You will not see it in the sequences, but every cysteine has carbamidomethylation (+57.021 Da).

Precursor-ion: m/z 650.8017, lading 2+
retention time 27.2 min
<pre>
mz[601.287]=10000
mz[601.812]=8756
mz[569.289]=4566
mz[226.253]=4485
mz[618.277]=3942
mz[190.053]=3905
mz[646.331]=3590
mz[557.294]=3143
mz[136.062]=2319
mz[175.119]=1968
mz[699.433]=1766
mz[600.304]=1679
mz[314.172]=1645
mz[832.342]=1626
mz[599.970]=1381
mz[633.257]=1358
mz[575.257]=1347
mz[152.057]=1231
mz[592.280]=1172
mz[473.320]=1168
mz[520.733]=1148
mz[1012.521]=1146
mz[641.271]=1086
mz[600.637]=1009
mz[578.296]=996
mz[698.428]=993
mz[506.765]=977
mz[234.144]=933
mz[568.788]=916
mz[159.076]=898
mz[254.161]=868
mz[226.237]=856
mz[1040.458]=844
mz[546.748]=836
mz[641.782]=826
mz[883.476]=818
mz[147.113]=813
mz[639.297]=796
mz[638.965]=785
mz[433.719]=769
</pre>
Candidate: RPEPPS(ph)PPESK - 90%
PTMs: phosphorylation on S6
Chemical formula: C53H86N15O21P
Share of listed intensity explained: 23%
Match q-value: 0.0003
Observed mass: 1299.589 Da
Peak assignments:
147.113 y1
234.144 y2
254.161 b2
557.294 y5
601.812 precursor-H3PO4²⁺
646.331 b6-H3PO4

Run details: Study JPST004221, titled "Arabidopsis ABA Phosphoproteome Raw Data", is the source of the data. The sample comes from Arabidopsis thaliana. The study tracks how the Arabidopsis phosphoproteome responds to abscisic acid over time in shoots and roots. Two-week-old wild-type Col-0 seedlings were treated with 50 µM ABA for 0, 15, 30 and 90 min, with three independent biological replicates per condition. Sample conditions: strain: Col-0; genotype: wild type; material: shoot; treatment: abscisic acid (ABA); dose: 50 µM; time: 90 min; extract: phosphopeptide enrichment (HAMMOC). Proteins were cut into peptides with trypsin. How were the spectra acquired? On Q Exactive, using HCD.